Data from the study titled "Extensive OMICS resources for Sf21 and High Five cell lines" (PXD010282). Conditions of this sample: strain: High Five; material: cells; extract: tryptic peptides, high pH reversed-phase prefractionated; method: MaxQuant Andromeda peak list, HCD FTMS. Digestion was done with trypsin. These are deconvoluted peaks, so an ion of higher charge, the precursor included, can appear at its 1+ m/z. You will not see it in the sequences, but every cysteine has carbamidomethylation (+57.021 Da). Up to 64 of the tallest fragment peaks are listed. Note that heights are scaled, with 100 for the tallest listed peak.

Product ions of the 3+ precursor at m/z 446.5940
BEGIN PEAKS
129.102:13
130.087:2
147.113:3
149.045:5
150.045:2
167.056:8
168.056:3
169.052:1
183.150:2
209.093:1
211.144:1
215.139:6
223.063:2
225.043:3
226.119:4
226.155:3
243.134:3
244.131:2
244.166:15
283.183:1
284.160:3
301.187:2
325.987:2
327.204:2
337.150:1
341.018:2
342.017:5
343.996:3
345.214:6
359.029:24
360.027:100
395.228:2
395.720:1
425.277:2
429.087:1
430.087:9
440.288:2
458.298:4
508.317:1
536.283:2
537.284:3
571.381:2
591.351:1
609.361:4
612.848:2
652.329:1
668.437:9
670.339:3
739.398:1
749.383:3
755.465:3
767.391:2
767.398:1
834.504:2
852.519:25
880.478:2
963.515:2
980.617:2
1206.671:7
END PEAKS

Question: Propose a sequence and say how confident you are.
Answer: LEDKPSPIITPK
Probability: 99%
Not ruled out: none found

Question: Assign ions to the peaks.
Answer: 852.519 [y(8)]; 244.166 [y(2)]; 129.102 [y(1)-H2O]; 668.437 [y(6)]; 1206.671 [y(11)-H2O]; 215.139 [a(2)]; 345.214 [y(3)]; 458.298 [y(4)]; 609.361 [int PSPIIT]; 147.113 [y(1)]; 226.155 [y(2)-H2O]; 670.339 [b(6)]; 749.383 [b(7)-H2O]; 755.465 [y(7)]; 243.134 [b(2)]; 571.381 [y(5)]; 880.478 [b(8)]; 834.504 [y(8)-H2O]; 612.848 [y(11)²⁺]; 395.228 [int PSPI]; 327.204 [y(3)-H2O]; 980.617 [y(9)]; 440.288 [y(4)-H2O]; 767.391 [b(7)]; 425.277 [int PIIT]; 130.087 [y(1)-NH3]; 508.317 [int PSPII]; 739.398 [a(7)]; 652.329 [b(6)-H2O]

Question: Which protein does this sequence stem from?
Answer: Nuclear pore complex protein Nup214 (LOC113491935, A0A7E5V9H4, Trichoplusia ni), residues 821 to 832.

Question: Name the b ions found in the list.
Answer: b2, b6, b7 and b8.